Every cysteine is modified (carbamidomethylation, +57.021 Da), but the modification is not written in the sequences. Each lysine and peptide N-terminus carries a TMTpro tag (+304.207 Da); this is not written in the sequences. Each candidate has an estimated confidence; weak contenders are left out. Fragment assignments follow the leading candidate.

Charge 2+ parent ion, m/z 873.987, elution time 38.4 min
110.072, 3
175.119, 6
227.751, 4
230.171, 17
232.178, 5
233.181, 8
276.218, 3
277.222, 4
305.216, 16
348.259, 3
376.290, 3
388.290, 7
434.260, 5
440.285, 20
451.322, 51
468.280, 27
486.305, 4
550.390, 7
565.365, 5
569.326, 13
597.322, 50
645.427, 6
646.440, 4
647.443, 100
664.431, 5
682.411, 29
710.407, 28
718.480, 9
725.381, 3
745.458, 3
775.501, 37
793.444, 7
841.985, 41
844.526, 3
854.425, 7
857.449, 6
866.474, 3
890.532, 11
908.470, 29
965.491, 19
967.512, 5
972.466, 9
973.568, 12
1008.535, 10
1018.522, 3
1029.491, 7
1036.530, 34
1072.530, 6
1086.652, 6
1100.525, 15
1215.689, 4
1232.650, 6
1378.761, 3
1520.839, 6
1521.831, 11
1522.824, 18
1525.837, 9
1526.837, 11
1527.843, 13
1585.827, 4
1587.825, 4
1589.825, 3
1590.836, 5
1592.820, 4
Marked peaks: y1 (451.322); y2 (550.390); y3 (647.443); y4 (718.480); y5 (775.501); y6 (890.532); b1 (468.280); b2 (597.322); b3 (710.407); b4 (857.449); b5 (972.466); b6 (1029.491); b7 (1100.525); y7-CH4SO (973.568); y8-CH4SO (1086.652); y9-CH4SO (1215.689); b4-CH4SO (793.444); b5-CH4SO (908.470); b6-CH4SO (965.491); b7-CH4SO (1036.530); b9-CH4SO (1232.650); a1 (440.285); a2 (569.326); a3 (682.411); a7 (1072.530); precursor-CH4SO++ (841.985); cleaved tag (305.216)
Shortlist:
  YEIM(ox)DGAPVK	secure
Mods: oxidation on M4
Molecular formula: C66[13C]14H129N13[15N]4O23S
Explained intensity: 73%
Neutral mass: 1745.959 Da

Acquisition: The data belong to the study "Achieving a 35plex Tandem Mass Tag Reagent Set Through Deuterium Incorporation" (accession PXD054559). Origin (species): Homo sapiens. Digested with trypsin. Ion dissociation was performed by HCD.